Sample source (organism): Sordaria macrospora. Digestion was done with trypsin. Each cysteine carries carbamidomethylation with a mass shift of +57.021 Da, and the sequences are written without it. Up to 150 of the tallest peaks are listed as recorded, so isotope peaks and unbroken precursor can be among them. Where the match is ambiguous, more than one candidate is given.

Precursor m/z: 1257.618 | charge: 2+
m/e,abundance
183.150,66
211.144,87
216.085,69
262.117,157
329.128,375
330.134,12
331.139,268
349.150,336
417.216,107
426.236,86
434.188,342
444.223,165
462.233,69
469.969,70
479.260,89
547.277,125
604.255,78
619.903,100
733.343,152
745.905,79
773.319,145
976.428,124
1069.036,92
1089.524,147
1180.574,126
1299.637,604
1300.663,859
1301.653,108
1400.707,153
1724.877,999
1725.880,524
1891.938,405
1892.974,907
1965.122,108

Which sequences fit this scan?
FNSLCPAPLNTPLLQDWLGDDK
Confidence: high
Not ruled out: none found

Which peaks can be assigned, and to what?
183.150 internal PL-CO, 211.144 internal PL, 262.117 b2, 329.128 internal CPA, 330.134 internal CPA iso1, 331.139 b3-H2O, 349.150 b3, 426.236 internal PLNT, 434.188 y4, 444.223 b4-H2O, 462.233 b4, 547.277 y5, 604.255 b5-H2O, 733.343 y6, 773.319 b7-NH3, 976.428 y8, 1089.524 y9, 1299.637 y11, 1400.707 y12, 1724.877 y15, 1725.880 y15 iso1, 1892.974 y17

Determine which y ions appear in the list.
y4, y5, y6, y8, y9, y11, y12, y15 and y17.